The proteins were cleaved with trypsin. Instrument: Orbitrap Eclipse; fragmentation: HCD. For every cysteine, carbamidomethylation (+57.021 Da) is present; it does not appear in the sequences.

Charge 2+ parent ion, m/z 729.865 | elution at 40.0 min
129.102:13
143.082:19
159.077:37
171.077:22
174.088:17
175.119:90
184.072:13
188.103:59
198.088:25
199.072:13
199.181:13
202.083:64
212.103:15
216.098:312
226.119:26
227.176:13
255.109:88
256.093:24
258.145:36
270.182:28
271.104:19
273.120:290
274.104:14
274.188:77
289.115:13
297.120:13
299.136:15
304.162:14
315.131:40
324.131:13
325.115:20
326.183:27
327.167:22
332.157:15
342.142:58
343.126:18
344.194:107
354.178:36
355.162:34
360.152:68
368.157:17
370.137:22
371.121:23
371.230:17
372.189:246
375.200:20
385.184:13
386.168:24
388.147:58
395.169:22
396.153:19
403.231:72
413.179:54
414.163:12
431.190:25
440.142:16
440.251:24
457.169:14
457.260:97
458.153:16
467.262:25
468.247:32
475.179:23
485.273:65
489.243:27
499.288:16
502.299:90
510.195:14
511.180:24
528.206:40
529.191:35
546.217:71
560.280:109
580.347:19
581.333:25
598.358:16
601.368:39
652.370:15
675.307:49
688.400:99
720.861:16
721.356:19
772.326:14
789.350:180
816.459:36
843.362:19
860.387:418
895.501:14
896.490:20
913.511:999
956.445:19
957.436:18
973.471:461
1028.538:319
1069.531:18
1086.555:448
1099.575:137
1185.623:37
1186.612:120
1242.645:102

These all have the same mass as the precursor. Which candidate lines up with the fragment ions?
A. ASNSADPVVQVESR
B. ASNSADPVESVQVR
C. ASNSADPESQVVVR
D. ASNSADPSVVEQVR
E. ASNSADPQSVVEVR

Choice E (ASNSADPQSVVEVR). Matched b and y ions per candidate: 12 for A, 13 for B, 14 for C, 13 for D and 18 for E.

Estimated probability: 0.99
Peak labels: y8 at 913.511, y9 at 1028.538, b3 at 273.120, y10 at 1099.575, y11 at 1186.612, y6 at 688.400, y8^2 at 457.260, y1 at 175.119, y4 at 502.299, b3-H2O at 255.109, y2 at 274.188, y3 at 403.231, b6 at 546.217, b4 at 360.152, y4-NH3 at 485.273, int SN at 202.083, b4-H2O at 342.142, int NSAD at 388.147, b5-H2O at 413.179, b6-H2O at 528.206, y5 at 601.368, b2 at 159.077, y7 at 816.459, b6-NH3 at 529.191, int PQ at 226.119, b5 at 431.190, b3-NH3 at 256.093, y8-NH3 at 896.490, int SNS-H2O at 271.104, p-NH3^2 at 721.356, b4-NH3 at 343.126, b10 at 957.436, int SN-CO at 174.088, p-H2O^2 at 720.861, a4 at 332.157, y8-H2O at 895.501, int SAD at 274.104, int SNS at 289.115, int SN-H2O at 184.072, b5-NH3 at 414.163
Likely co-fragmented peptide: NTGVILANDANAER, 2+, precursor 729.37. Ions: b2 at 216.098, y2 at 304.162, b4 at 372.189, y3 at 375.200, y4 at 489.243, y5 at 560.280, b6 at 598.358, y6 at 675.307, y7 at 789.350, y8 at 860.387, y9 at 973.471, y10 at 1086.555, y11 at 1185.623, y12 at 1242.645